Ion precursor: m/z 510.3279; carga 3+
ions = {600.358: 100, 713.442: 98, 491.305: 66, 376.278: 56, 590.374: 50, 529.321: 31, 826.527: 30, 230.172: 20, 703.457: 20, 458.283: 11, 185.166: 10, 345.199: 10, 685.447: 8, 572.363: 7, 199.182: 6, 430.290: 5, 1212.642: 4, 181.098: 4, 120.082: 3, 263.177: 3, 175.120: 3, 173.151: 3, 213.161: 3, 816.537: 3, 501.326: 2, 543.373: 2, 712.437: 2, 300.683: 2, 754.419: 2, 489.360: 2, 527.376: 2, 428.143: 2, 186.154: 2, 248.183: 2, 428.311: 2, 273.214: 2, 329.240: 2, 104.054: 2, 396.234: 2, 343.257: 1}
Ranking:
#1 (+229.16)-DIAALLLVDK(+229.16), probability 0.99
PTMs: a TMT 6/10/11-plex tag on the N-terminus and a TMT 6/10/11-plex tag on K10
Calculated monoisotopic mass: 1527.9642 Da
Error: -1.5 ppm
Intensity explained: 91%
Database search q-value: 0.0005
Measured neutral mass: 1527.962 Da
Residues the ladder does not order: none
Peak labels: 185.166 is internal LV-CO; 213.161 is internal LV; 230.172 is cleaved tag; 345.199 is b1; 376.278 is y1; 430.290 is a2; 458.283 is b2; 491.305 is y2; 501.326 is a3; 529.321 is b3; 572.363 is y3-H2O; 590.374 is y3; 600.358 is b4; 685.447 is y4-H2O; 703.457 is y4; 713.442 is b5; 816.537 is y5; 826.527 is b6

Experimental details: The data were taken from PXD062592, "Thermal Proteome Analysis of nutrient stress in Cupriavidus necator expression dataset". Source organism: Cupriavidus necator H16. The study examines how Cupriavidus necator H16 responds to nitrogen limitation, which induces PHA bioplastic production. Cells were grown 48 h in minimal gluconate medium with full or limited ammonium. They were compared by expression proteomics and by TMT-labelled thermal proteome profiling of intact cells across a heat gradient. Conditions of this sample: strain: H16; material: cells. For digestion, trypsin was used. The instrument in this experiment was Q Exactive. The software merged each recognised isotope cluster into one peak at charge 1.